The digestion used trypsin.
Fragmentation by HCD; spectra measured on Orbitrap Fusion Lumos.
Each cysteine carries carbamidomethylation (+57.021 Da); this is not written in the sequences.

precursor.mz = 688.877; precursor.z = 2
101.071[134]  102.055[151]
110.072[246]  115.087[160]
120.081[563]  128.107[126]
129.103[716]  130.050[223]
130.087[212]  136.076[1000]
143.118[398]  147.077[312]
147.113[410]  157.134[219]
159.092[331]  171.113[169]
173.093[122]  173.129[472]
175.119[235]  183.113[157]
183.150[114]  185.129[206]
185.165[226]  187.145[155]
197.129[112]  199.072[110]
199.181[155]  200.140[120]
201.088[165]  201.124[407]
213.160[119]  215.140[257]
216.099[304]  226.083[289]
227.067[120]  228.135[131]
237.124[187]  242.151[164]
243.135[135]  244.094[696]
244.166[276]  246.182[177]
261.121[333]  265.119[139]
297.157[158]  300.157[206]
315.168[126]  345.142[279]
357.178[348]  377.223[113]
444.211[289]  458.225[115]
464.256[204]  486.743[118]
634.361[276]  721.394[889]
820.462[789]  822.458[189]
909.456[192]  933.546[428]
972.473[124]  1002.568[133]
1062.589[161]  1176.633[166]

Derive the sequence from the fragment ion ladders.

Precursor record: m/z 688.877 | charge 2+ | neutral mass 1375.739 Da.

y ions: C-terminus first, starting mass water plus a proton (19.018):
y1 147.113: +128.095 = K
y2 246.182: +99.069 = V
y3 377.223: +131.041 = M
y4 464.256: +87.033 = S
y6 634.361: +170.105 = a gap (could be A + V, or G + L/I, in either order)
y7 721.394: +87.033 = S
y8 820.462: +99.068 = V
y9 933.546: +113.084 = L/I
y10 1062.589: +129.043 = E
y11 1176.633: +114.044 = N
Spacing between the final y ion and MH+: 200.11 = a gap (could be L/I + S, or T + V, in either order)

Start at 1.007 (a proton) and follow the b series from the N-terminus:
b2 201.124: +200.117 = a gap (could be L/I + S, or T + V, in either order)
b3 315.168: +114.044 = N
b4 444.211: +129.043 = E

Partial sequence: (200.117 Da)NELVS(170.105 Da)SMVK. L = Leu or Ile.

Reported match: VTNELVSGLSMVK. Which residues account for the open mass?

- VT: calculated 200.116, observed 200.117
- GL: calculated 170.106, observed 170.105
Whole peptide: calculated 1375.738 Da, measured 1375.739.

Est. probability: 0.99
Peaks accounted for:
102.055 imm E
129.103 y1-18
130.087 y1-17
147.113 y1
173.129 a2
183.113 b2-18
201.124 b2
246.182 y2
297.157 b3-18
315.168 b3
345.142 internal TNE
357.178 internal NEL
377.223 y3
444.211 b4
458.225 internal TNEL
464.256 y4
634.361 y6
721.394 y7
820.462 y8
933.546 y9
1062.589 y10
1176.633 y11